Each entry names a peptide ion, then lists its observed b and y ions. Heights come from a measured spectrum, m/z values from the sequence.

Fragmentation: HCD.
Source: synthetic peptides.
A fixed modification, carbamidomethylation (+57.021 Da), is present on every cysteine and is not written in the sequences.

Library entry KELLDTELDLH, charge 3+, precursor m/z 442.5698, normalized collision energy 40
156.08  100 y1
258.14  8 b2
269.16  27 y2
371.23  15 b3
384.19  17 y3
484.31  8 b4
497.27  13 y4
599.34  8 b5
626.31  2 y5
700.39  1 b6

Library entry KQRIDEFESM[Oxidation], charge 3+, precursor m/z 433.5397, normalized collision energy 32
166.05  100 y1
253.09  33 y2
263.68  2 b4++
321.19  25 b5++
385.71  25 b6++
413.26  6 b3
459.25  42 b7++
523.77  25 b8++
526.35  4 b4
567.28  10 b9++
641.37  29 b5
770.42  42 b6
917.48  15 b7
1046.53  4 b8

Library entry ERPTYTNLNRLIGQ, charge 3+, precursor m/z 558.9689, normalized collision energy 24
147.08  12 y1
204.10  39 y2
286.15  2 b2
317.18  5 y3
374.68  3 b6++
407.25  3 y7++
430.27  1 y4
431.71  3 b7++
484.25  2 b4
488.25  5 b8++
586.37  4 y5
623.32  8 b10++
647.31  7 b5
679.86  20 b11++
700.41  23 y6
736.40  100 b12++
748.36  5 b6
764.92  25 b13++
813.49  7 y7
862.41  11 b7
927.54  4 y8

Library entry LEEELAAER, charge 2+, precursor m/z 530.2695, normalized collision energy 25
175.12  4 y1
243.13  64 b2
280.16  2 y5++
304.16  6 y2
372.18  13 b3
375.20  20 y3
409.21  2 y7++
446.24  37 y4
473.73  2 y8++
501.22  10 b4
559.32  26 y5
614.30  4 b5
685.34  2 b6
688.36  27 y6
817.41  100 y7
946.45  18 y8

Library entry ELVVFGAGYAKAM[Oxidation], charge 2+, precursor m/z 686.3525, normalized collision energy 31
166.05  8 y1
237.09  9 y2
243.13  100 b2
342.20  91 b3
365.19  30 y3
436.22  24 y4
441.27  18 b4
466.22  6 y9++
515.75  1 y10++
588.34  2 b5
599.29  10 y5
645.36  2 b6
656.31  36 y6
716.40  1 b7
727.34  16 y7
784.37  66 y8
931.43  58 y9
1030.50  26 y10
1129.57  5 y11
1206.65  1 b12

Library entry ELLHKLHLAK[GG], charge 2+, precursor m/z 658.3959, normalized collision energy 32
243.13  41 b2
261.16  100 y1
332.19  82 y2
445.28  34 y3
480.79  62 y7++
493.28  20 b4
528.32  15 b9++
537.33  44 y8++
582.34  33 y4
593.87  15 y9++
621.37  25 b5
695.42  31 y5
734.46  20 b6
823.51  52 y6
871.51  23 b7
960.57  54 y7
984.60  24 b8
1055.64  34 b9
1073.66  21 y8

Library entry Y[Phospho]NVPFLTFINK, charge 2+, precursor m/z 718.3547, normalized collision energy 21
147.11  1 y1
261.16  6 y2
358.08  36 b2
374.24  3 y3
457.15  53 b3
490.28  5 y8++
521.31  6 y4
539.82  5 y9++
622.36  9 y5
701.27  1 b5
735.44  4 y6
814.35  5 b6
882.51  3 y7
915.40  3 b7
979.56  100 y8
1062.47  1 b8
1078.63  4 y9
1175.55  3 b9

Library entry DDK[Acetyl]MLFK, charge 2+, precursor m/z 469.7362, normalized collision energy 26
147.11  62 y1
231.06  30 b2
294.18  100 y2
354.71  26 y5++
401.17  83 b3
407.27  48 y3
412.22  15 y6++
532.21  28 b4
538.31  80 y4
645.29  13 b5
708.41  83 y5
792.36  3 b6
823.44  11 y6

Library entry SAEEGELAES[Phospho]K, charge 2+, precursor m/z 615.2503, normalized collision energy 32
147.11  12 y1
159.08  100 b2
288.12  42 b3
314.11  12 y2
514.19  24 y4
627.27  26 y5
813.34  54 y7
942.38  21 y8
1071.42  10 y9

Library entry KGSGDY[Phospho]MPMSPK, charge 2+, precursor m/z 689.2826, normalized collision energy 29
147.11  15 y1
186.12  11 b2
244.17  100 y2
273.16  6 b3
330.18  3 b4
331.20  60 y3
445.20  9 b5
458.67  3 b8++
462.24  3 y4
559.29  32 y5
688.23  5 b6
690.33  6 y6
819.27  42 b7
933.36  13 y7
1047.37  32 b9
1048.39  18 y8
1105.41  12 y9
1134.40  40 b10
1192.44  14 y10
1231.45  6 b11
1249.46  29 y11

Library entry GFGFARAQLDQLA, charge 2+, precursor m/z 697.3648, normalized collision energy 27
203.14  67 y2
205.10  18 b2
262.12  20 b3
331.20  9 y3
409.19  5 b4
418.21  4 b8++
446.22  8 y4
474.76  11 b9++
532.27  26 b10++
559.31  8 y5
566.81  5 y10++
596.30  80 b11++
636.33  13 b6
652.84  34 b12++
707.36  11 b7
835.42  37 b8
914.51  5 y8
948.51  46 b9
985.54  12 y9
1063.53  59 b10
1132.61  8 y10
1189.63  11 y11
1191.59  100 b11